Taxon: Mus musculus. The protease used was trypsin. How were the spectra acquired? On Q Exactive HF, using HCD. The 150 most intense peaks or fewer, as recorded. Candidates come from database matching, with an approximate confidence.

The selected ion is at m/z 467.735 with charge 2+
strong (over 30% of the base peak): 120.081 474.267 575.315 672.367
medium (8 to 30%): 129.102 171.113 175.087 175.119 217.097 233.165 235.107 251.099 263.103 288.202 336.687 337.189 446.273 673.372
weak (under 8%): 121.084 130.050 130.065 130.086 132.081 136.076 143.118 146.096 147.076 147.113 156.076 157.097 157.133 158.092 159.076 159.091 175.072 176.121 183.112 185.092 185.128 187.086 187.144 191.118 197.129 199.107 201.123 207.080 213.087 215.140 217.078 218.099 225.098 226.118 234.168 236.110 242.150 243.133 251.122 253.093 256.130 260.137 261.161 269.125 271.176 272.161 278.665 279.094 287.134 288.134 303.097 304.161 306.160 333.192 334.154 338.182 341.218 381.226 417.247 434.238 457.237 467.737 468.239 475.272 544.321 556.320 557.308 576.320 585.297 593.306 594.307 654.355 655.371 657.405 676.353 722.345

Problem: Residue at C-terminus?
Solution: Arginine (R)

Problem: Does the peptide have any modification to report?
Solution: Negative.

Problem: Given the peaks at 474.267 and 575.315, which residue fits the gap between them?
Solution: Observed 101.048, residue mass 101.048, matched to threonine (T).

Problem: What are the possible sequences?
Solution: FDPTGLER [99%]

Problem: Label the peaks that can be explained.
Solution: 120.081 F immonium; 121.084 F immonium isotope; 143.118 int(GL-28); 158.092 y1-17; 159.076 int(TG); 171.113 int(GL); 175.119 y1; 176.121 y1 isotope; 185.092 int(DP-28); 199.107 int(PT); 213.087 int(DP); 215.140 int(LE-28); 235.107 a2; 236.110 a2 isotope; 243.133 int(LE); 256.130 int(PTG); 263.103 b2; 272.161 int(TGL); 287.134 y2-17; 304.161 y2; 336.687 y6^2; 337.189 y6^2 isotope; 417.247 y3; 457.237 y4-17; 467.737 prec^2; 474.267 y4; 475.272 y4 isotope; 557.308 y5-18; 575.315 y5; 576.320 y5 isotope; 654.355 y6-18; 672.367 y6; 673.372 y6 isotope

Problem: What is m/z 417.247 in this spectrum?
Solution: The signal at m/z 417.247 is annotated y3: the last 3 residues (LER), charge 1+.